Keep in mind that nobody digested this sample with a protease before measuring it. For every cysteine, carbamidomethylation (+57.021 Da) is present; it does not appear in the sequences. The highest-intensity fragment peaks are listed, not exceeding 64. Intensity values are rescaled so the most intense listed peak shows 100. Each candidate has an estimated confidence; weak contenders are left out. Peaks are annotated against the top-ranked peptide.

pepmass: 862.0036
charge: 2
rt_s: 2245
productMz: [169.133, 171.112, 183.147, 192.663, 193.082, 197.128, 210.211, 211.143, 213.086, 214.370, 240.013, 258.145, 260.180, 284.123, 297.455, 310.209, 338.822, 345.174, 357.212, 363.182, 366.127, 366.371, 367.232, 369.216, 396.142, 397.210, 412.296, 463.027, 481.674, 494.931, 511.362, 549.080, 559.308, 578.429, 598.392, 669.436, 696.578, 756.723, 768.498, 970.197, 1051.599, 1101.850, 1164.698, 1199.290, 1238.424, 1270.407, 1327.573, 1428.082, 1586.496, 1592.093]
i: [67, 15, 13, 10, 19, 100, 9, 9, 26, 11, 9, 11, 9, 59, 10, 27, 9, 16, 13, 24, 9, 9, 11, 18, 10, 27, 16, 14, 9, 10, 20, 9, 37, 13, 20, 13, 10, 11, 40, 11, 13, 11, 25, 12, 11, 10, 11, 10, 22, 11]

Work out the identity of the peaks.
[(171.112, "b2"), (193.082, "y2"), (258.145, "internal VTG"), (284.123, "internal PDA"), (345.174, "y4-H2O"), (357.212, "internal VTGV"), (363.182, "y4"), (367.232, "internal PVIG"), (397.210, "internal PDAI"), (412.296, "b4"), (511.362, "b5"), (559.308, "y6"), (669.436, "b7"), (768.498, "b8"), (1051.599, "b11"), (1164.698, "b12")]

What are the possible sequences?
AVKIVTGVPDAIPVIGSS
Probability correct: 99%

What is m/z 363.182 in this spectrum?
Peak m/z 363.182 -> y4: the last 4 residues (IGSS), charge 1+.

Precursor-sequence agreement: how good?
The calculated value is m/z 862.0036, and the resulting error is -0.1 ppm.